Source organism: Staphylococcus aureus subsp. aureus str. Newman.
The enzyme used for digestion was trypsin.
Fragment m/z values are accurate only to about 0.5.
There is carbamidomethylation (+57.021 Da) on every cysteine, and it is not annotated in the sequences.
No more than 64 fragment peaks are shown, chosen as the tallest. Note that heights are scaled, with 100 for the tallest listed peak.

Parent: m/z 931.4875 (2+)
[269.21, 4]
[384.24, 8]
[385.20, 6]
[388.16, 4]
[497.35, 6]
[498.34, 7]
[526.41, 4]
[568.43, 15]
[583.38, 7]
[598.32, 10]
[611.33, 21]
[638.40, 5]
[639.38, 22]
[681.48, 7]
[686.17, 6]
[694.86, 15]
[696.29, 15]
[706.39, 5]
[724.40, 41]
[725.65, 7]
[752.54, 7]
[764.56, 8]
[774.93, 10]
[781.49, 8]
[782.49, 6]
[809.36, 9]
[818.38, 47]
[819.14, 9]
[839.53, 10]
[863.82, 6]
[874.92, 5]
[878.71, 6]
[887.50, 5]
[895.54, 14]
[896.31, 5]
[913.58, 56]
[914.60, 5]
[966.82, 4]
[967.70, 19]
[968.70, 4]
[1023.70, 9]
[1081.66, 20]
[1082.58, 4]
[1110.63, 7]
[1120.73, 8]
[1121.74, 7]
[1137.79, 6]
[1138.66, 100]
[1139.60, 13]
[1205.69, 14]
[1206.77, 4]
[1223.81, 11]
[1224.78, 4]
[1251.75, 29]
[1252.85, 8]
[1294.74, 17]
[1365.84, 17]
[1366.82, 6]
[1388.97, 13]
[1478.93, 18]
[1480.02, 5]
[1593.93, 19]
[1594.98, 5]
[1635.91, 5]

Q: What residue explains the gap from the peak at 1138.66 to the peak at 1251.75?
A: Difference 113.09, in line with leucine or isoleucine (L/I) (residue mass 113.08).

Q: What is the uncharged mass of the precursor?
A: Take the m/z, subtract 1.00728, multiply what remains by 2, and you get 1860.960 Da.

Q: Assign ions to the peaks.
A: y3 +GGK(+8) at 269.21, y4 +D at 384.24, y5 +I at 497.35, y6 +A at 568.43, y7 +A at 639.38, y8 +I at 752.54, y9 +S at 839.53, y11 +GA at 967.70, y12 +N at 1081.66, y13 +G at 1138.66, y14 +I at 1251.75, y15 +H at 1388.97, y15++ at 694.86, y16++ +C at 774.93, y17 +S at 1635.91, y17++ at 818.38, b5 at 611.33, b6 +I at 724.40, b7 +G at 781.49, b8 +N at 895.54, b10 +GA at 1023.70, b11 +S at 1110.63, b12 +I at 1223.81, b13 +A at 1294.74, b14 +A at 1365.84, b15 +I at 1478.93, b16 +D at 1593.93, y13-H2O at 1120.73, b6-H2O at 706.39, b12-H2O at 1205.69, a5 at 583.38, y11 isotope at 968.70, y13 isotope at 1139.60, b12 isotope at 1224.78, y14 isotope at 1252.85, b14 isotope at 1366.82, b15 isotope at 1480.02, b16 isotope at 1594.98

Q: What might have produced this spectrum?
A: IISCHIGNGASIAAIDGGK(+8)
Confidence: 0.99

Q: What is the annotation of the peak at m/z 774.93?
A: Peak m/z 774.93 -> y16++: the last 16 residues (CHIGNGASIAAIDGGK), charge 2+.